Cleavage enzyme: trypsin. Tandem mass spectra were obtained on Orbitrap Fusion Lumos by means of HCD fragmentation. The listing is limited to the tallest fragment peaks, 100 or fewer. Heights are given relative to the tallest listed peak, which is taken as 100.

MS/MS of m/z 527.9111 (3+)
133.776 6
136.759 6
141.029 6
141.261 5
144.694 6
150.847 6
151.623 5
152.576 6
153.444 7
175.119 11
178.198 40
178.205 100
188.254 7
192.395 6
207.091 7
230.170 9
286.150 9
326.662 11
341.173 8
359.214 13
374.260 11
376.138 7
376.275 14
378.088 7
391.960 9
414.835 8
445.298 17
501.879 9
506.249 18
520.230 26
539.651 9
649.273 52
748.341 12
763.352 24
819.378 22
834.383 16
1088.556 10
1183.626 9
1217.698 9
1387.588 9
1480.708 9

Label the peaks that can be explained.
y1 +R 175.119, y4 +QC(+57.02)G 520.230, y5 +E 649.273, y6 +V 748.341, y7 +A 819.378, b1 +(+229.16)-E 359.214, b2 +M(+15.99) 506.249, b4 +EQ 763.352, b5 +A 834.383, cleaved tag 230.170

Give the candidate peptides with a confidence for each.
(+229.16)-EM(+15.99)EQAVEQC(+57.02)GR
Estimated probability: 0.99

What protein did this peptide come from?
Inhibitor of nuclear factor kappa-B kinase subunit beta (Ikbkb, O88351), residues 516 to 526.